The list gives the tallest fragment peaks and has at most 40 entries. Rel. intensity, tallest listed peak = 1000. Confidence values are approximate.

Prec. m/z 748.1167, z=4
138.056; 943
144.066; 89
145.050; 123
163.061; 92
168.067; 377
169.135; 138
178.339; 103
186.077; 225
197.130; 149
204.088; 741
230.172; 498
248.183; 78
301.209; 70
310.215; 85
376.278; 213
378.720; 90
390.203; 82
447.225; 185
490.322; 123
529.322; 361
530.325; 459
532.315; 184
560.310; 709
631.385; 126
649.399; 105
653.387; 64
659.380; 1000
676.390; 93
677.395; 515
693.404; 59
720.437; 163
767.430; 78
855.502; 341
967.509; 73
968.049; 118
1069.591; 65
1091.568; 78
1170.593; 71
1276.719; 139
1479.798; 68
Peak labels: 138.056: oxonium HexNAc fragment | 144.066: oxonium HexNAc fragment | 168.067: oxonium HexNAc-2H2O | 169.135: internal VP-28 | 186.077: oxonium HexNAc-H2O | 197.130: internal VP | 204.088: oxonium HexNAc | 230.172: tag ion | 310.215: internal LVP | 376.278: y1 | 390.203: b1 | 447.225: b2 | 490.322: y2 | 532.315: a3 | 560.310: b3 | 631.385: a4 | 653.387: y3 | 659.380: b4 | 767.430: y4 | 855.502: b6 | 967.509: y6 | 968.049: Y0^2+ | 1069.591: Y1^2+ | 1276.719: y9
Ranking:
1. [TMT6plex]-C[Carbamidomethyl]GLVPVLAENYN[Glycan:HexNAc2Hex4]K[TMT6plex]	highly likely, 90%
Monoisotopic mass: 2988.4402 Da | Bonds covered: 10 of 12 | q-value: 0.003 | Protein match: Serotransferrin (TF, P02787) | Position in protein: 421-433 | Organism: Homo sapiens | Neutral mass: 2988.438 Da | Residues whose order the peaks leave open: P5-V6, A8-E9

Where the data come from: The study's record names Homo sapiens and Rattus norvegicus. enzyme=trypsin. Instrument and fragmentation method: Orbitrap Fusion Lumos, HCD.